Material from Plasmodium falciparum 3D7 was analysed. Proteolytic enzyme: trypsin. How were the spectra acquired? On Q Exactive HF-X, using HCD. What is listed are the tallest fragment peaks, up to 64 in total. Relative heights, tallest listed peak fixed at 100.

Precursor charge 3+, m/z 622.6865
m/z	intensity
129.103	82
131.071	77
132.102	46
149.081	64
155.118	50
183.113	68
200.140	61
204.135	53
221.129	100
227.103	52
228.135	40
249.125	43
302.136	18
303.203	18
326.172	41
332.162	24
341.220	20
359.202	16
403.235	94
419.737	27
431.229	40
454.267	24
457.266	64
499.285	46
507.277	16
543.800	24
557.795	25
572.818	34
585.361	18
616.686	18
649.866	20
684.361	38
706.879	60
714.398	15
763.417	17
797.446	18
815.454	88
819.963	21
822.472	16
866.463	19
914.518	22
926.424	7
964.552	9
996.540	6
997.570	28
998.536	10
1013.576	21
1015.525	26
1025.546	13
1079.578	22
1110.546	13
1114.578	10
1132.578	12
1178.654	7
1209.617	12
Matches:
  QVLLN[Deamidated]GVQPSRADALVGK	65%
  QVLLNGVQ[Deamidated]PSRADALVGK	20%
The peaks do not settle the modification site.
Species: Bos taurus | Precursor neutral mass: 1865.038 Da
Identified fragments (top candidate):
204.14: y2
303.20: y3
1013.58: y10
706.88: y14++
763.42: y15++
819.96: y16++
228.14: b2
341.22: b3
129.10: y1-H2O
996.54: y10-NH3
200.14: a2
616.69: precursor-H2O+++